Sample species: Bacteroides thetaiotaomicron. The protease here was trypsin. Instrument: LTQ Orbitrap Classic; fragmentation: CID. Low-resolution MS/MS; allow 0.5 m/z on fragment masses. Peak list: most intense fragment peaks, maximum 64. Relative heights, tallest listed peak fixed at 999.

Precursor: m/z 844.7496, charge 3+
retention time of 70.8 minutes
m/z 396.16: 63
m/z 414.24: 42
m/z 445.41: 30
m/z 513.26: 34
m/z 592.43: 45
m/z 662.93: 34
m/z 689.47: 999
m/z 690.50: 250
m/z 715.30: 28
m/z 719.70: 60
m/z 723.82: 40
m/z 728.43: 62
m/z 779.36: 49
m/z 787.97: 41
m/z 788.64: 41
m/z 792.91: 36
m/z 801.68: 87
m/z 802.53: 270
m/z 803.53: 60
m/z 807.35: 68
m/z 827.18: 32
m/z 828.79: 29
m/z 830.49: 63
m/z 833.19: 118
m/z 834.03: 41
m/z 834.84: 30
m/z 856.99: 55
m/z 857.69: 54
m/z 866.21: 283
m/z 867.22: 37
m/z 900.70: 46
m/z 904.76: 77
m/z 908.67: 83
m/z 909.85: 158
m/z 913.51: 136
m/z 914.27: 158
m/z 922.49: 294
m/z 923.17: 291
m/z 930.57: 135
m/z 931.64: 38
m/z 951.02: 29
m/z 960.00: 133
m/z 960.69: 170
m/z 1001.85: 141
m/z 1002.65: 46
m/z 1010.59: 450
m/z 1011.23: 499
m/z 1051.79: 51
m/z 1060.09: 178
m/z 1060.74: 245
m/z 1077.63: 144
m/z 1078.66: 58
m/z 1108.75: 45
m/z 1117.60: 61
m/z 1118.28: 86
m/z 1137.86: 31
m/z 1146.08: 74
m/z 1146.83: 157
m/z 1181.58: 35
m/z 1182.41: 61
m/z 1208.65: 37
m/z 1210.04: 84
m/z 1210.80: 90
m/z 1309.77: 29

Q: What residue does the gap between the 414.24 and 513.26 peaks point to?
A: Observed 99.02, residue mass 99.07, matched to valine (V).

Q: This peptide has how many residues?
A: Length: 24 residues.

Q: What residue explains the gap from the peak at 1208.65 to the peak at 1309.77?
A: The gap amounts to 101.12; the matching residue is threonine (T) at residue mass 101.05.

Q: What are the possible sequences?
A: IGAGDVTTDQQHTMFQLPFGAAAR
Est. probability: 0.99

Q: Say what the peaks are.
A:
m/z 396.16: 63 [b(5)-H2O]
m/z 414.24: 42 [b(5)]
m/z 445.41: 30 [y(5)]
m/z 513.26: 34 [b(6)]
m/z 592.43: 45 [y(6)]
m/z 662.93: 34 [b(13)²⁺]
m/z 689.47: 999 [y(7)]
m/z 690.50: 250 [y(7) M+1]
m/z 715.30: 28 [?]
m/z 719.70: 60 [?]
m/z 723.82: 40 [?]
m/z 728.43: 62 [b(14)²⁺]
m/z 779.36: 49 [?]
m/z 787.97: 41 [y(14)²⁺]
m/z 788.64: 41 [?]
m/z 792.91: 36 [?]
m/z 801.68: 87 [?]
m/z 802.53: 270 [y(8)]
m/z 803.53: 60 [y(8) M+1]
m/z 807.35: 68 [?]
m/z 827.18: 32 [?]
m/z 828.79: 29 [?]
m/z 830.49: 63 [b(9)]
m/z 833.19: 118 [?]
m/z 834.03: 41 [?]
m/z 834.84: 30 [?]
m/z 856.99: 55 [?]
m/z 857.69: 54 [?]
m/z 866.21: 283 [b(16)²⁺]
m/z 867.22: 37 [?]
m/z 900.70: 46 [?]
m/z 904.76: 77 [?]
m/z 908.67: 83 [?]
m/z 909.85: 158 [y(16)²⁺]
m/z 913.51: 136 [y(9)-NH3 or b(17)-H2O²⁺]
m/z 914.27: 158 [?]
m/z 922.49: 294 [b(17)²⁺]
m/z 923.17: 291 [?]
m/z 930.57: 135 [y(9)]
m/z 931.64: 38 [y(9) M+1]
m/z 951.02: 29 [?]
m/z 960.00: 133 [y(17)²⁺]
m/z 960.69: 170 [?]
m/z 1001.85: 141 [?]
m/z 1002.65: 46 [?]
m/z 1010.59: 450 [y(18)²⁺]
m/z 1011.23: 499 [?]
m/z 1051.79: 51 [?]
m/z 1060.09: 178 [y(19)²⁺]
m/z 1060.74: 245 [?]
m/z 1077.63: 144 [y(10)]
m/z 1078.66: 58 [y(10) M+1]
m/z 1108.75: 45 [?]
m/z 1117.60: 61 [y(20)²⁺]
m/z 1118.28: 86 [?]
m/z 1137.86: 31 [?]
m/z 1146.08: 74 [y(21)²⁺]
m/z 1146.83: 157 [?]
m/z 1181.58: 35 [y(22)²⁺]
m/z 1182.41: 61 [?]
m/z 1208.65: 37 [y(11)]
m/z 1210.04: 84 [y(23)²⁺]
m/z 1210.80: 90 [?]
m/z 1309.77: 29 [y(12)]

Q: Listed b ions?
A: b5, b6, b9, b13, b14, b16 and b17.